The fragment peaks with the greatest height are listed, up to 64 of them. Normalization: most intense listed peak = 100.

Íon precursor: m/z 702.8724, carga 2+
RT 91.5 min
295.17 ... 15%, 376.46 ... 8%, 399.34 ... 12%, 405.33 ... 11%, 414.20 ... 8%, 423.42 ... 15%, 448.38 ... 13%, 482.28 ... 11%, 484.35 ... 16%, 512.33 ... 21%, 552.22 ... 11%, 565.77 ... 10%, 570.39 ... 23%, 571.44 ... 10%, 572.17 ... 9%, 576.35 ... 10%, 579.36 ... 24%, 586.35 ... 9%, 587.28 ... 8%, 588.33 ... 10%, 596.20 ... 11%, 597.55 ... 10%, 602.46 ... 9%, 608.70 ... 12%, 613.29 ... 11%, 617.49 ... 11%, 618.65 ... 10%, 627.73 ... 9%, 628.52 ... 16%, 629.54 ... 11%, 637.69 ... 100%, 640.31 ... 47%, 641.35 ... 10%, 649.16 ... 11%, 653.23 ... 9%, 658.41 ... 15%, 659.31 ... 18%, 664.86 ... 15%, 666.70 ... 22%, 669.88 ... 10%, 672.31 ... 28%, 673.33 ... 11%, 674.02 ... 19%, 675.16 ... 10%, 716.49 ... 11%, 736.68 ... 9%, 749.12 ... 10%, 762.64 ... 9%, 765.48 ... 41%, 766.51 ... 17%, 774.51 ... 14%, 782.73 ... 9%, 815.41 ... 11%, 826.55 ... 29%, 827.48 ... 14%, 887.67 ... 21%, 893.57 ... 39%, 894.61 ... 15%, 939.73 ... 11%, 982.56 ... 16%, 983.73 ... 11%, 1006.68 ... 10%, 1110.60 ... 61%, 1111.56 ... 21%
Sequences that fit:
- IGEVIQGEGVQYI (0.99)
Modifications: none; Formula: C63H101N15O21; Error: +0.4 ppm; Share of listed intensity explained: 39%; Bonds covered: 6 of 12; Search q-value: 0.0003; Source protein: phosphoribosylformylglycinamidine cyclo-ligase (CFC21_080678, A0A9R1L3F3); Measured neutral mass: 1403.730 Da; Residues the ladder does not order: I1-V4, G7-E8, G9-V10, Y12-I13
Peak assignments: 295.17 [y2]; 399.34 [b4]; 484.35 [a5]; 512.33 [b5]; 579.36 [y5]; 640.31 [b6]; 641.35 [b6 M+1]; 765.48 [y7]; 766.51 [y7 M+1]; 826.55 [b8]; 827.48 [b8 M+1]; 893.57 [y8]; 894.61 [y8 M+1]; 982.56 [b10]; 983.73 [b10 M+1]; 1006.68 [y9]; 1110.60 [b11]; 1111.56 [b11 M+1]

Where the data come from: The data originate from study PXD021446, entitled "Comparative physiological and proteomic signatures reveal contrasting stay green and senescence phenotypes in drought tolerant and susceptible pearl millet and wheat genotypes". Species in the dataset: Triticum aestivum and [Pennisetum] glaucum subsp. monodii. Recorded for this sample: extract: total protein, SDS-PAGE pre-fractionated, in-gel tryptic digest. The protein sample was treated with trypsin for digestion. The mass spectrometer used was LTQ Orbitrap Elite, with CID as the fragmentation method. Expect fragment mass errors of up to 0.5 m/z.